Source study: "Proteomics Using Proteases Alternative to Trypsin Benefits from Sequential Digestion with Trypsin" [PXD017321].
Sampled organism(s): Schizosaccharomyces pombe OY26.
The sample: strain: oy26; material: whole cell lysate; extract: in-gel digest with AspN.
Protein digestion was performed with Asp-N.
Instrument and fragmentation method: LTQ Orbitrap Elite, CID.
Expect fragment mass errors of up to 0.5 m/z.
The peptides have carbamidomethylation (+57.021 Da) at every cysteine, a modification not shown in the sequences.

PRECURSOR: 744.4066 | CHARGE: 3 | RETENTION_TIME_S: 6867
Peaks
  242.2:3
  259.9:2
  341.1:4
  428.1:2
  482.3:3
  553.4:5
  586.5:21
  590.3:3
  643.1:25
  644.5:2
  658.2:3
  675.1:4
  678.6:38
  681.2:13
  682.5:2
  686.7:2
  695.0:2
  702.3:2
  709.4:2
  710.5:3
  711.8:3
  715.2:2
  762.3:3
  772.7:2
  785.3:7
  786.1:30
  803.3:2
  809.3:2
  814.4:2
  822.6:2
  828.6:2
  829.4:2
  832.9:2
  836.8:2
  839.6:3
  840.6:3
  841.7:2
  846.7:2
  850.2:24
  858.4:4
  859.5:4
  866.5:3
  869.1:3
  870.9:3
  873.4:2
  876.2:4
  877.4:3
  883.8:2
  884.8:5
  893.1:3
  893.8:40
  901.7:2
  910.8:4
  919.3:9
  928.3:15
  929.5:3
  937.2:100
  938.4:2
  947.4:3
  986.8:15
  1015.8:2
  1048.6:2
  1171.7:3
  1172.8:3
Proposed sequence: DGSVSSETLALPFVFKAPIRP (low, 50%) or DGSVSSETIALPFVFKAPIRP (low, 50%)
Neutral mass: 2230.198 Da
Annotation (first sequence): b3 = 259.9; y4 = 482.3; y5 = 553.4; y10^2 = 586.5; y11^2 = 643.1; y12^2 = 678.6; y6 or y19-18^3 = 681.2; b14^2 = 702.3; y7 = 828.6; y15^2 = 850.2; b9-18 = 858.4; y16^2 = 893.8; y17-18^2 = 928.3; y17^2 = 937.2; b10 = 947.4; y18^2 = 986.8; y10 = 1171.7; y10+i = 1172.8